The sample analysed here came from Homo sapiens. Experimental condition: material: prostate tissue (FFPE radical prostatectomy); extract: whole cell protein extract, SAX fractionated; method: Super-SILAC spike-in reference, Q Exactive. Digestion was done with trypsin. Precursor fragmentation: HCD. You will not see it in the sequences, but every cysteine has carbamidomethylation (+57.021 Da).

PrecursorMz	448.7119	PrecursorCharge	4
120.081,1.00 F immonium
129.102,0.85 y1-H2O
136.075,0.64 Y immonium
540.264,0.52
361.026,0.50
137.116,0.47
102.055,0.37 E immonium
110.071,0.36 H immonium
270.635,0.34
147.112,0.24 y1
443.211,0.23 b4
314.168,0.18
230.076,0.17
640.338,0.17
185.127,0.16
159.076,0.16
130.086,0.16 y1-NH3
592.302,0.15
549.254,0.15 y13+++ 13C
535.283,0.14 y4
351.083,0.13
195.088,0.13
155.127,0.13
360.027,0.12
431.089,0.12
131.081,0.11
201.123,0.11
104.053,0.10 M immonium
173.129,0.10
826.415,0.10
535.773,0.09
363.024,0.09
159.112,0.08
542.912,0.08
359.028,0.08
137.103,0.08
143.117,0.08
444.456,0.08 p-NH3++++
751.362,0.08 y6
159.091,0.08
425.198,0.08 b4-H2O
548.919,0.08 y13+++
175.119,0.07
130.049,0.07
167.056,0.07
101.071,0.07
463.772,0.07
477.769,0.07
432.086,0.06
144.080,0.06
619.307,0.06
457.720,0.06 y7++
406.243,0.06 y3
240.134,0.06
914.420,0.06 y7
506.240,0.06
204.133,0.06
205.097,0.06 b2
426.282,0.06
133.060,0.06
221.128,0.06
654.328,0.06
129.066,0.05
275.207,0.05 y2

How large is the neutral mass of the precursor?
That works out to 1790.818 Da: (m/z − 1.00728) × 4.

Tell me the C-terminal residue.
Lysine, i.e. K.

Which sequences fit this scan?
FGHTFCKYSEEMKK
Reliability: 99%

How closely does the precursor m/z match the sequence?
m/z calculated: 448.7103. Resulting error: +3.6 ppm.

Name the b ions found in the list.
b2 and b4.

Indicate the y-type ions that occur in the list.
y1, y2, y3, y4, y6, y7 and y13.